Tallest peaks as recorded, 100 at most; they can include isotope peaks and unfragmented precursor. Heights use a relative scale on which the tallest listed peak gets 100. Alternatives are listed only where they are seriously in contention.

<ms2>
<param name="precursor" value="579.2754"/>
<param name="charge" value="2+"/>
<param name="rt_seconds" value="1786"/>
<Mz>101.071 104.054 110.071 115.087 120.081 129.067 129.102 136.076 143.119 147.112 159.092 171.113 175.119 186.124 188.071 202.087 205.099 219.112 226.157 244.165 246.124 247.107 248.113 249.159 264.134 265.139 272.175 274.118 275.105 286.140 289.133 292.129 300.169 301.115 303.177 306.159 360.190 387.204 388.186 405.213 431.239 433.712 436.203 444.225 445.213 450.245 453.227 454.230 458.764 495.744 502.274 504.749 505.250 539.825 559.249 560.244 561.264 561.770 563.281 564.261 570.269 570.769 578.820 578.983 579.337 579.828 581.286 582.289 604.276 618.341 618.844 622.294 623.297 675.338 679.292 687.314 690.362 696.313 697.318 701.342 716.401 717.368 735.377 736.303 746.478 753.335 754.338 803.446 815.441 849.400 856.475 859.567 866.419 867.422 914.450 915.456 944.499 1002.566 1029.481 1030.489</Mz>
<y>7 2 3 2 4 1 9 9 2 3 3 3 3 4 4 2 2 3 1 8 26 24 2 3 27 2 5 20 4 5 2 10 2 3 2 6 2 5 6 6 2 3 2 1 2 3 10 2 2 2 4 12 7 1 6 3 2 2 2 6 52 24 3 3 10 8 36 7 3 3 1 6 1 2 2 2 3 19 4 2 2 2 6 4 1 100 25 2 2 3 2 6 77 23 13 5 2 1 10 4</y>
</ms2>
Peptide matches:
* QYLGDQFRM 0.99
Modifications: none
Chemical formula: C51H76N14O15S
Calculated mass: 1156.5335 Da
Error: +2.3 ppm
Intensity explained: 71%
Bond coverage: 8 of 8
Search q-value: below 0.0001
Protein: ABC transporter related (Amuc_0679, B2UPY1)
Residues: 240-248
Protein's organism: Akkermansia muciniphila
Precursor neutral mass: 1156.536 Da
Order not fixed by the main ion series: none
Peak annotations: 306.16 is y2 | 453.23 is y3 | 581.29 is y4 | 696.31 is y5 | 753.34 is y6 | 866.42 is y7 | 433.71 is y7 2+ | 1029.48 is y8 | 292.13 is b2 | 405.21 is b3 | 504.75 is b8 2+ | 289.13 is y2-NH3 | 436.20 is y3-NH3 | 564.26 is y4-NH3 | 679.29 is y5-NH3 | 736.30 is y6-NH3 | 274.12 is b2-H2O | 275.11 is b2-NH3 | 387.20 is b3-H2O | 388.19 is b3-NH3 | 444.23 is b4-H2O | 559.25 is b5-H2O | 687.31 is b6-H2O | 495.74 is b8-H2O 2+ | 101.07 is a1 | 264.13 is a2 | 570.27 is precursor-H2O 2+ | 143.12 is internal LG-CO | 171.11 is internal LG | 286.14 is internal LGD | 301.12 is internal GDQ | 104.05 is M immonium | 120.08 is F immonium | 136.08 is Y immonium | 265.14 is a2 isotope | 454.23 is y3 isotope | 505.25 is b8 2+ isotope | 570.77 is precursor-H2O 2+ isotope | 582.29 is y4 isotope | 697.32 is y5 isotope | 754.34 is y6 isotope | 867.42 is y7 isotope | 1030.49 is y8 isotope

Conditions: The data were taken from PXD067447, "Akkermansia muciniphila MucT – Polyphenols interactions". Species of origin: Akkermansia muciniphila ATCC BAA-835. Sample conditions: strain: MucT (ATCC BAA-835); material: cells; medium: basal medium; treatment: vehicle control; time: 12 h. Peptides were produced with trypsin as the protease. Precursors were fragmented using HCD; instrument: Orbitrap Exploris 480.